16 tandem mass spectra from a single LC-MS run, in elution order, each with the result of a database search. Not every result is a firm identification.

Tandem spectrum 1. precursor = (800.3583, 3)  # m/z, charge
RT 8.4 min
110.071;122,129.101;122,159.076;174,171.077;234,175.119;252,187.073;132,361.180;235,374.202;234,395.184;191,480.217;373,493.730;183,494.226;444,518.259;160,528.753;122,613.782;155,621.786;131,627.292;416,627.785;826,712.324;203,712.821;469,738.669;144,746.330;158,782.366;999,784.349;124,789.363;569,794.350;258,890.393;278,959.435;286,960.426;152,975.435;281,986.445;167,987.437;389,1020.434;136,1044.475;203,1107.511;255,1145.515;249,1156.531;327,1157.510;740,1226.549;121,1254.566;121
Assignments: [(110.071, "imm H"), (159.076, "a2"), (171.077, "internal P(ox)G"), (187.073, "b2"), (374.202, "y4"), (494.226, "y11^2"), (518.259, "y6"), (621.786, "b14^2"), (627.785, "y14^2"), (712.821, "y16^2"), (746.330, "b17-H2O^2"), (794.350, "p-H2O^3"), (890.393, "y10"), (975.435, "b11"), (987.437, "y11"), (1044.475, "y12"), (1145.515, "b13"), (1157.510, "y13"), (1254.566, "y14")]
Candidates, best first:
1. GEP(ox)GPQGHAGAP(ox)GPP(ox)GPP(ox)GSDGSP(ox)GGK	very weak, 35%

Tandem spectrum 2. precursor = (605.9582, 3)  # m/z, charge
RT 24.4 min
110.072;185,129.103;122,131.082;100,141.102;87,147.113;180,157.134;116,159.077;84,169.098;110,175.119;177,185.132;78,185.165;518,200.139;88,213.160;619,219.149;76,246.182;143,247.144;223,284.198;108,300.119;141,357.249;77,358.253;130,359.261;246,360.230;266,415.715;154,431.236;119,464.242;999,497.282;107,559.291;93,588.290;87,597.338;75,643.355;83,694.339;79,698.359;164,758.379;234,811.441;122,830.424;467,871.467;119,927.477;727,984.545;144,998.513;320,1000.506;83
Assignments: [(110.072, "imm H"), (131.082, "a2"), (159.077, "b2"), (175.119, "y1"), (431.236, "y4"), (559.291, "y5")]
Candidates, best first:
1. SAQN(-nh3)FQHTFNVQAANR	very weak, 10%
2. SAQ(-nh3)NFQHTFNVQAANR	very weak, 10%
3. SAQNFQ(-nh3)HTFNVQAANR	very weak, 10%
4. SAQNFQHTFN(-nh3)VQAANR	very weak, 5%

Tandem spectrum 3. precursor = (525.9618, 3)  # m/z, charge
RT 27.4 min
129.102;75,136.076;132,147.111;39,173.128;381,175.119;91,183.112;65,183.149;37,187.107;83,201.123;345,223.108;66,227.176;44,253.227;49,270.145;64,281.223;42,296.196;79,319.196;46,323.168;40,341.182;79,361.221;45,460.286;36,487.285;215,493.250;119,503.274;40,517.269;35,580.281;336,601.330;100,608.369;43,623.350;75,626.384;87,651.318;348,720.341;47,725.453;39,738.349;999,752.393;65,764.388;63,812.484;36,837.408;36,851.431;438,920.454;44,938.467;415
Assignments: [(129.102, "y1-H2O"), (136.076, "imm Y"), (147.111, "y1"), (173.128, "a2"), (183.112, "b2-H2O"), (187.107, "y4-NH3^2"), (201.123, "b2"), (270.145, "internal PAT"), (319.196, "y3"), (341.182, "internal PATA"), (487.285, "y5"), (601.330, "y6"), (608.369, "b6-H2O"), (626.384, "b6"), (725.453, "b7"), (764.388, "y7"), (812.484, "b8"), (851.431, "y8")]
Candidates, best first:
1. SLKPLSVSYNPATAK	very strong, 99%
Formula: C71H118N18O22
Error: -2.1 ppm
Explained intensity: 43%
Termini: one end was not made by the enzyme

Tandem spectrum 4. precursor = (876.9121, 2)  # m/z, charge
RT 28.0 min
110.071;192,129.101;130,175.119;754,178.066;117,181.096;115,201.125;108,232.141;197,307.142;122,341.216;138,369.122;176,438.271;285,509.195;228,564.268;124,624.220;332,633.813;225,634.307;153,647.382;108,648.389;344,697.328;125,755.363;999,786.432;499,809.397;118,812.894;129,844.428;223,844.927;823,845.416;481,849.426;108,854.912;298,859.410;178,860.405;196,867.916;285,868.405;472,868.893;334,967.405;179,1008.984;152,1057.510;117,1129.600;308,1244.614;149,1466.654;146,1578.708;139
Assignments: [(175.119, "y1"), (509.195, "b5"), (624.220, "b6"), (755.363, "y13^2"), (786.432, "y7"), (812.894, "y14^2"), (867.916, "p-H2O^2"), (868.405, "p-NH3^2"), (967.405, "b9"), (1129.600, "y10"), (1244.614, "y11"), (1578.708, "b15")]
Candidates, best first:
1. AGDKDDITEPAVC(cam)ALR with a sodium ion in place of a proton (+21.982 Da); the site is not settled	weak, 40%

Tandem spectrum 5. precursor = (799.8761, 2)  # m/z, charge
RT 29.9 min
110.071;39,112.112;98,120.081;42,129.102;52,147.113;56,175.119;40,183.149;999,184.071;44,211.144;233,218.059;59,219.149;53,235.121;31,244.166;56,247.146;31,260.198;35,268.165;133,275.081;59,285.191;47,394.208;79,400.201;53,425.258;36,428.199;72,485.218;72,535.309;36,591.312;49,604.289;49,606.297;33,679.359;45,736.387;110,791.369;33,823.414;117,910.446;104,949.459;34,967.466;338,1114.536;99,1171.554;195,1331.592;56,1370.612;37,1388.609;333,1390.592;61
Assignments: [(120.081, "imm F"), (129.102, "y1-H2O"), (147.113, "y1"), (183.149, "a2"), (211.144, "b2"), (218.059, "internal GC(cam)"), (260.198, "y2"), (268.165, "b3"), (275.081, "internal GC(cam)G"), (400.201, "a4"), (428.199, "b4"), (485.218, "b5"), (535.309, "y5"), (679.359, "y7"), (736.387, "y8"), (791.369, "p-NH3^2"), (823.414, "y9"), (910.446, "y10"), (949.459, "y11-H2O"), (967.466, "y11"), (1114.536, "y12"), (1171.554, "y13"), (1331.592, "y14"), (1370.612, "y15-H2O"), (1388.609, "y15")]
Candidates, best first:
1. (+26)-AIGC(cam)GFGSSGGSSSTIK	moderate, 80%

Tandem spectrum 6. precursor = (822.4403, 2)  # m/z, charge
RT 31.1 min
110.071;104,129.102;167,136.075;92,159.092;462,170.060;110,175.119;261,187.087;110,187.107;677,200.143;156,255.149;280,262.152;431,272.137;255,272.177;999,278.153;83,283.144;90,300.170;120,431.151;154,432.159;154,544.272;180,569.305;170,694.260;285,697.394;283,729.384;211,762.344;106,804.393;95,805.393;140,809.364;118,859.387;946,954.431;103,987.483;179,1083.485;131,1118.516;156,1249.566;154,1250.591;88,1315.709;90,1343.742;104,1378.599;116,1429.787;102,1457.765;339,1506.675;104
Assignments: [(136.075, "imm Y"), (187.107, "y2"), (272.137, "b2"), (569.305, "b5"), (697.394, "b6"), (729.384, "b13^2"), (1343.742, "b12"), (1457.765, "b13")]
Candidates, best first:
1. RDPSLKPLSVSYNPA	moderate, 80%

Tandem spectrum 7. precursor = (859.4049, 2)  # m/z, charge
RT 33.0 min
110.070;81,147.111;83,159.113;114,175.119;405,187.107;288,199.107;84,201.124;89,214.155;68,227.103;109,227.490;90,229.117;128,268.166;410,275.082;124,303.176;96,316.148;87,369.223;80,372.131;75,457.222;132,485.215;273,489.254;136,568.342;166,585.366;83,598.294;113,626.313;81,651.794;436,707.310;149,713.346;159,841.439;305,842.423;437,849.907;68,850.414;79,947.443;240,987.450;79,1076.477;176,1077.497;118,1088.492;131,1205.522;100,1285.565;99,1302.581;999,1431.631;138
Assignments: [(110.070, "imm H"), (159.113, "a2"), (175.119, "y1"), (187.107, "b2"), (199.107, "internal EP-CO"), (201.124, "internal VE-CO"), (227.103, "internal EP"), (229.117, "internal VE"), (268.166, "b3-H2O"), (303.176, "y2"), (316.148, "internal SVE"), (489.254, "y3"), (626.313, "y4"), (651.794, "y10^2"), (707.310, "y11-H2O^2"), (713.346, "y5"), (947.443, "y7"), (1076.477, "y8"), (1205.522, "y9"), (1285.565, "y10-NH3"), (1302.581, "y10"), (1431.631, "y11")]
Candidates, best first:
1. VSVEPEESFSHWQR selected as M+1	very strong, 99%
Formula: C76H109N21O25
Explained intensity: 65%
Protein: Sulfite oxidase, mitochondrial (SUOX, Q3MHX0)
Species: Bos taurus

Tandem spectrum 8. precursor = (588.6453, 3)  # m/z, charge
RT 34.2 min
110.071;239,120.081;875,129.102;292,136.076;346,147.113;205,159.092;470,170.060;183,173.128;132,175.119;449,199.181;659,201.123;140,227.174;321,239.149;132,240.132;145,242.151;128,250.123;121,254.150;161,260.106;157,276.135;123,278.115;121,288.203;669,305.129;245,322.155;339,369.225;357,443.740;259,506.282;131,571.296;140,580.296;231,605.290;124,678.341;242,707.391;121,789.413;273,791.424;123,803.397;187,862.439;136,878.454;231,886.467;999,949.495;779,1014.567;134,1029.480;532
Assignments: [(110.071, "imm H"), (136.076, "imm Y"), (159.092, "imm W"), (175.119, "y1"), (322.155, "a2"), (369.225, "y3"), (443.740, "y7^2"), (506.282, "y4"), (707.391, "y12^2"), (789.413, "y6"), (886.467, "y7"), (1014.567, "y8")]
Candidates, best first:
1. WYASLQKPPWHPPR selected as M+1	very strong, 99%
Formula: C86H119N23O18
Explained intensity: 35%
Protein: Translocator protein (TSPO, P30535)
Species: Bos taurus

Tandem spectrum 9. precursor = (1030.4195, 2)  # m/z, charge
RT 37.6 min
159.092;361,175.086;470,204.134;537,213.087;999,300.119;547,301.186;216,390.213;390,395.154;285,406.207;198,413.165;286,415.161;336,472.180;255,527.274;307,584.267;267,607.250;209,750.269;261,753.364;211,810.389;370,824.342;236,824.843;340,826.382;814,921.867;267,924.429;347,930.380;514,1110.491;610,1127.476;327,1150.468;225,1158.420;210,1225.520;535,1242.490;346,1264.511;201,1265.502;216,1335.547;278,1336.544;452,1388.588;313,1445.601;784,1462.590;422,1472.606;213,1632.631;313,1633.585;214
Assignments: [(1472.606, "y13"), (1632.631, "y14")]
Candidates, best first:
1. GTVGIC(cam)AELC(cam)SGDYSC(cam)PGR(cit)	very weak, 35%

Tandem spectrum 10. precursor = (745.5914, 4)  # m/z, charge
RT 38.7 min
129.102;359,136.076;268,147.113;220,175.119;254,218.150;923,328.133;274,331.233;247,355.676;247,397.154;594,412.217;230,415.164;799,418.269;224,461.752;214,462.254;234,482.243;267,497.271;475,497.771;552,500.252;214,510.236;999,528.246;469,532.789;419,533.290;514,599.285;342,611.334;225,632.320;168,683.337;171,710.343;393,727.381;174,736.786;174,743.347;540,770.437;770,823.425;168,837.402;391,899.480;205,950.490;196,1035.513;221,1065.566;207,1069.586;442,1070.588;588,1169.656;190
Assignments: [(136.076, "imm Y"), (175.119, "y1"), (683.337, "b5"), (743.347, "y12^2"), (837.402, "y6"), (950.490, "y7")]
Candidates, best first:
1. YKVEYPTM(ox)YSTDPEN(deam)GHIFNC(cam)IQR	weak, 40%
2. YKVEYP(ox)TMYSTDPEN(deam)GHIFNC(cam)IQR	very weak, 15%

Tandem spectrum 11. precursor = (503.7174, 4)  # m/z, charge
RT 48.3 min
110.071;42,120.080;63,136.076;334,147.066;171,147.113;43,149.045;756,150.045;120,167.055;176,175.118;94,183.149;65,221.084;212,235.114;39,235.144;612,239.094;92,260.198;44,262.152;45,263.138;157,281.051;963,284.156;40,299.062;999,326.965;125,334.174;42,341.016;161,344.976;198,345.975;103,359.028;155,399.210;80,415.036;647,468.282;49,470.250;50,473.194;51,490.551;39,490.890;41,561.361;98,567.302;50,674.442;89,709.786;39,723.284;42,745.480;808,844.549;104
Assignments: [(110.071, "imm H"), (120.080, "imm F"), (136.076, "imm Y"), (175.118, "y1"), (262.152, "y2"), (284.156, "y5^2"), (399.210, "y3"), (470.250, "y4"), (567.302, "y5"), (723.284, "b11^2")]
Candidates, best first:
1. GPSWDPFRDWYPAHSR with a calcium ion in place of two protons (+37.947 Da); the site is not settled	weak, 40%

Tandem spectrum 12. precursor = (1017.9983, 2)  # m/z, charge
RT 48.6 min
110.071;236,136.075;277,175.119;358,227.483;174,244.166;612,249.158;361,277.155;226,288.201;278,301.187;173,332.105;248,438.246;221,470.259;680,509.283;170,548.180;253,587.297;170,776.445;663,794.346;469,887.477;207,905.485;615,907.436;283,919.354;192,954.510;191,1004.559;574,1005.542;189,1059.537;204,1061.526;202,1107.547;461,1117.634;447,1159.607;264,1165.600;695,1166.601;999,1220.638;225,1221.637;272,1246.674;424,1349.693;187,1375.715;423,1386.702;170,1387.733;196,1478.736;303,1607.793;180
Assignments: [(175.119, "y1"), (288.201, "y2"), (794.346, "y7"), (907.436, "y8"), (1107.547, "y10"), (1220.638, "y11"), (1221.637, "y11 iso1")]
Candidates, best first:
1. GELGAEEQLSLISGC(cam)SDLR selected as M+1	weak, 45%
2. GELGAEEQ(deam)LSLISGC(cam)SDLR	weak, 40%
Protein: Lambda-crystallin homolog (CRYL1, Q8SPX7)
Species: Bos taurus

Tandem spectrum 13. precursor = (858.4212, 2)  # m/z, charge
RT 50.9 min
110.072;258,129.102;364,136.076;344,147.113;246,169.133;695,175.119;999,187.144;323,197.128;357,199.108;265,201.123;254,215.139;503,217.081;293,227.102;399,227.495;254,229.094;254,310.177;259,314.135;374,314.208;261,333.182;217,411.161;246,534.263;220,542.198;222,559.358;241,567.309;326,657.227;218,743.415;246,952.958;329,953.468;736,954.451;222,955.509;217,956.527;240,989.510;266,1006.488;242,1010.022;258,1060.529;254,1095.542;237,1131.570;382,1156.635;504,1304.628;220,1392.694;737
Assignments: [(129.102, "y1-H2O"), (136.076, "imm Y"), (147.113, "y1"), (310.177, "y2"), (411.161, "b5-H2O"), (542.198, "b6-H2O"), (567.309, "y5"), (956.527, "y8"), (1156.635, "y10")]
Candidates, best first:
1. EAGGNMSIQ(deam)FLGTVYK	weak, 60%

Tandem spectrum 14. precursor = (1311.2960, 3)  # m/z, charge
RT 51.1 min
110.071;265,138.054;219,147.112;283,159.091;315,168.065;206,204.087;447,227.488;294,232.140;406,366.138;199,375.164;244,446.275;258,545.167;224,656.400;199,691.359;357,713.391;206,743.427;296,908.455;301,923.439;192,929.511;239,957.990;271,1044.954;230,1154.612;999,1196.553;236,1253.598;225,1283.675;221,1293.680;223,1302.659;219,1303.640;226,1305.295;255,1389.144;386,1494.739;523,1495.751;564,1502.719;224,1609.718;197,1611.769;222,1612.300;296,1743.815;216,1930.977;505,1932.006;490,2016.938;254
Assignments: [(110.071, "imm H"), (147.112, "y1"), (159.091, "imm W"), (375.164, "internal PYN"), (446.275, "y3"), (908.455, "y16^2"), (929.511, "y8"), (957.990, "y17^2"), (1154.612, "y10"), (1253.598, "y33^3"), (1305.295, "p-NH3^3"), (1389.144, "b25^2"), (1494.739, "y13"), (1495.751, "y13 iso1"), (1502.719, "b13"), (2016.938, "b18")]
Candidates, best first:
1. ATPYNYPVPLRDDGNMPDVPSHPQDPQGPSLEWLK selected as M+1	weak, 55%

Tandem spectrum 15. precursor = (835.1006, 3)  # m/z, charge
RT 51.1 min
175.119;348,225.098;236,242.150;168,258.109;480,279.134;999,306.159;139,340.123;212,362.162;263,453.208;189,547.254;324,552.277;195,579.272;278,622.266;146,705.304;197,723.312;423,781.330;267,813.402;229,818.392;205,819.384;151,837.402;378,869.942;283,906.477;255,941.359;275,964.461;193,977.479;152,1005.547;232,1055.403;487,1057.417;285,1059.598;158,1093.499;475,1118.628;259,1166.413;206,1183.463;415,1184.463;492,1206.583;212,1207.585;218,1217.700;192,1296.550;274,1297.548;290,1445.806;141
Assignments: [(279.134, "y2"), (813.402, "b16^2"), (869.942, "b17^2")]
Candidates, best first:
1. NHGHIVTVASVC(cam)GHGVIPYLIPY	weak, 60%

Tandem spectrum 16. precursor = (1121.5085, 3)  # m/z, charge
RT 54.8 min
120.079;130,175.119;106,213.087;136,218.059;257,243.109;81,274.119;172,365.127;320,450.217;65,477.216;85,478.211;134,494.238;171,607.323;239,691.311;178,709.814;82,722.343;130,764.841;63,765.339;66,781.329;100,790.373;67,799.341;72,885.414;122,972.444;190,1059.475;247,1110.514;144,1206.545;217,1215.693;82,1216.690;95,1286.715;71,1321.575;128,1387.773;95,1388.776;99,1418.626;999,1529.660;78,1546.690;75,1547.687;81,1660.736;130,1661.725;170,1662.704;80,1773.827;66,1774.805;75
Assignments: [(120.079, "imm F"), (175.119, "y1"), (213.087, "internal PD"), (218.059, "b2"), (243.109, "internal NQ"), (365.127, "b3"), (450.217, "a4"), (477.216, "y4-NH3"), (478.211, "b4"), (494.238, "y4"), (607.323, "y5"), (691.311, "internal PTMFVD"), (709.814, "y12^2"), (722.343, "y6"), (764.841, "y13-H2O^2"), (765.339, "y13-NH3^2"), (781.329, "b7-H2O"), (799.341, "b7"), (885.414, "y7"), (972.444, "y8"), (1059.475, "y9"), (1206.545, "y10"), (1321.575, "y11"), (1418.626, "y12"), (1529.660, "y13-NH3"), (1546.690, "y13"), (1547.687, "y13 iso1"), (1660.736, "y14"), (1661.725, "y14 iso1")]
Candidates, best first:
1. GC(cam)FLYGTPTMFVDVLNQPDFSSYDISTMR selected as M+1	weak, 60%
2. GC(cam)FLYGTPTMFVDVLN(deam)QPDFSSYDISTMR	very weak, 30%
Protein: Medium-chain acyl-CoA ligase ACSF2, mitochondrial (ACSF2, Q17QJ1)
Species: Bos taurus

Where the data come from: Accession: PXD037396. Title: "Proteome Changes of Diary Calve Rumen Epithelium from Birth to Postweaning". Derived from Bos taurus. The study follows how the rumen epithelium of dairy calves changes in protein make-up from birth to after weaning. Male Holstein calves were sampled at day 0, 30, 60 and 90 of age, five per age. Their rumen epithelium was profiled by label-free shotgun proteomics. Conditions of this sample: strain: Holstein; material: rumen epithelium. Enzymatic digestion was performed using trypsin. MS instrument: Q Exactive HF | fragmentation: HCD.